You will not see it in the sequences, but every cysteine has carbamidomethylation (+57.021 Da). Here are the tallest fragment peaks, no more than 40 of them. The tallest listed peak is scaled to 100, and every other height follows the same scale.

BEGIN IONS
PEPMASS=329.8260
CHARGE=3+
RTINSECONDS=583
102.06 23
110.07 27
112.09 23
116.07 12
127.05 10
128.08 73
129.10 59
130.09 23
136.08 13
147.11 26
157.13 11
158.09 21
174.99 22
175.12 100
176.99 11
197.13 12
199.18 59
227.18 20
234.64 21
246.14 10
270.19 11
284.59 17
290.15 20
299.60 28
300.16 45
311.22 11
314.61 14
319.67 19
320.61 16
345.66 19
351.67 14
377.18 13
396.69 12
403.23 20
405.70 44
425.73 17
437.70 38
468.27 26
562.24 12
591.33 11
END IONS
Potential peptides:
1) LGDSM(ox)HGVR 95%
Modified residues: oxidation on M5
Cleavages seen: 4 of 8
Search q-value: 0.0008
Peak annotations:
110.07,imm(H)
112.09,imm(R-NH3)
158.09,y1-NH3
175.12,y1
234.64,y4(2+)
319.67,y6-CH4SO(2+)
351.67,y6(2+)
405.70,y8-CH4SO(2+)
437.70,y8(2+)
468.27,y4

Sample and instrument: The sample was obtained from Marchantia polymorpha. The sample: run type: fraction series; material: thallus with rhizoids; pooled conditions: Tak-1, Tak-2, Mpfer-1, Mpmri-1; extract: strong cation exchange fractionation; fraction: SCX fraction 8. Digestion was done with trypsin. Fragment spectra were generated by HCD and measured on Q Exactive Plus.